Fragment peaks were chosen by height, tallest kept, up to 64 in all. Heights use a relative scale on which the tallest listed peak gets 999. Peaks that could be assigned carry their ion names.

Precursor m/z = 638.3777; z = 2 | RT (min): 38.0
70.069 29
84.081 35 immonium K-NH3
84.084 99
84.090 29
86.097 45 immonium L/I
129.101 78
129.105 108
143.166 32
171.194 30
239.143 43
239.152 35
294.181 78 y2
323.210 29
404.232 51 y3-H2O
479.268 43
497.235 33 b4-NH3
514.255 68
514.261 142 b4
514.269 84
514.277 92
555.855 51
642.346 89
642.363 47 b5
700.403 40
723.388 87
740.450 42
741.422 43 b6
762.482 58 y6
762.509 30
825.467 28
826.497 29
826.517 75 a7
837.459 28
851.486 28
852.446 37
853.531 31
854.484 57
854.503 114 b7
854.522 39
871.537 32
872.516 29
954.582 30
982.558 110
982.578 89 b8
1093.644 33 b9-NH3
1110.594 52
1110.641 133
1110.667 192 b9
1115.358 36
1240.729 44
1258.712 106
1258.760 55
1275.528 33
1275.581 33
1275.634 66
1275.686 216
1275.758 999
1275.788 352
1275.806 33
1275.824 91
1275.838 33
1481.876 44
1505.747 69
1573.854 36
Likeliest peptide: RELDKVLQKF
Confidence: 0.99
PTMs: none | Chemical formula: C58H98N16O16 | Error: +4.8 ppm | Matched intensity: 20% | Backbone bonds with an ion: 6 of 9 | Protein match: E3 ubiquitin-protein transferase RMND5B (RMND5B, Q96G75) | Residues whose order the peaks leave open: R1-D4

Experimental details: Organism(s): Homo sapiens. Recorded for this sample: strain: LCL 721.220; material: B-lymphoblast cell line; genotype: HLA-B*44:02 with tapasin; extract: MHC class I immunoaffinity purified peptides, acid eluted; fraction: 8. No protease was added before measurement. Instrument | TripleTOF 5600.